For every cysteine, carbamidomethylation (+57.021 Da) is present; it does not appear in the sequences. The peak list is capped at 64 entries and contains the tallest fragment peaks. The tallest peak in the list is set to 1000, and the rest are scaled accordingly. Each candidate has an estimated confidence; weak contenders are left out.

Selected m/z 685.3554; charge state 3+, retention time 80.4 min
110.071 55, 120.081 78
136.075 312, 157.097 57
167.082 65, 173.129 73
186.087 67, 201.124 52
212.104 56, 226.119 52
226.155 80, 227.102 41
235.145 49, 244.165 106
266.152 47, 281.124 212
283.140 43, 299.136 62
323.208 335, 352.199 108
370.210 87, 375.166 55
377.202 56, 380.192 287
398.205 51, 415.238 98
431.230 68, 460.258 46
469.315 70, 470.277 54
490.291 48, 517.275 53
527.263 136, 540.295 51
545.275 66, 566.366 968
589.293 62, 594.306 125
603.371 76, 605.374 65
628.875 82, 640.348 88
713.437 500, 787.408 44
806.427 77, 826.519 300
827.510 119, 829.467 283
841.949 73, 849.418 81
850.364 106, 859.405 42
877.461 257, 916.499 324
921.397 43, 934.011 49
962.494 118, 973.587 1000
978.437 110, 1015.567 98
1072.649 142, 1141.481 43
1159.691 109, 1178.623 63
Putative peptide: ANSFVGTAQYVSPELLTEK (fairly high)
Theoretical neutral mass: 2053.0368 Da
Mass error: +3.7 ppm
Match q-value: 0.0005
Protein: 3-phosphoinositide-dependent protein kinase 1 (Pdpk1, O55173)
Protein positions: 242-260
Protein's organism: Rattus norvegicus
Identified fragments:
377.202 y(3) +TEK
490.291 y(4) +L
603.371 y(5) +L
829.467 y(7) +PE
415.238 y(7)++
916.499 y(8) +S
1015.567 y(9) +V
1178.623 y(10) +Y
186.087 b(2) +AN
120.081 F immonium
136.075 Y immonium

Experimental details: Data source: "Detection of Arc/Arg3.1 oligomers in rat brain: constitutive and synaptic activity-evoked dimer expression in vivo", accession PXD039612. Material from Rattus norvegicus was analysed. Enzyme used for proteolysis: trypsin. Instrument = Orbitrap Exploris 480; fragmentation = HCD.